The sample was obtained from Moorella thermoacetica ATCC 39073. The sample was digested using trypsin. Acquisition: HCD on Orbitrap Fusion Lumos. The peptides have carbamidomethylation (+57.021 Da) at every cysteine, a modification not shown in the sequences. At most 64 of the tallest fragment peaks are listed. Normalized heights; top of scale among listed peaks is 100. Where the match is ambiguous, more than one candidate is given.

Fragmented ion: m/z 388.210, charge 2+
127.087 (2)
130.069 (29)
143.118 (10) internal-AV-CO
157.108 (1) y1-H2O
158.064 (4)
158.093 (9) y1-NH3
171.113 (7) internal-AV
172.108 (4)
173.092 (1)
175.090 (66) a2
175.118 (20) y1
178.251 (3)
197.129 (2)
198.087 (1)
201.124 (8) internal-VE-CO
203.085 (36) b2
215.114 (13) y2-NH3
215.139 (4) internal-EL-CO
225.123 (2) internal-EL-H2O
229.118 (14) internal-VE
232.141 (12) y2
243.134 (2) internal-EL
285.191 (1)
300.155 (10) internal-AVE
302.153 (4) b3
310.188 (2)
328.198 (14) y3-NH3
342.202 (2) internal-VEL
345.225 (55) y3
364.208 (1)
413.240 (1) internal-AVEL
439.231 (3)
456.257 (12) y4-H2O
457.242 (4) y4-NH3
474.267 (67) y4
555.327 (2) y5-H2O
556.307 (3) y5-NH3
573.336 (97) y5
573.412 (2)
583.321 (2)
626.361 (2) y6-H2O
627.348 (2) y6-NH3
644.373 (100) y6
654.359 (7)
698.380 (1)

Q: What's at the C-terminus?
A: Arginine (R).

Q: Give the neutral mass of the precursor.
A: Neutral mass: 774.405 Da; formula: (m/z − 1.00728) × 2.

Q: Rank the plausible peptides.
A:
  MAVELGR | firm

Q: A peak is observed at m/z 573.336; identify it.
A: m/z 573.336 = y5; the last 5 residues (VELGR), charge 1+.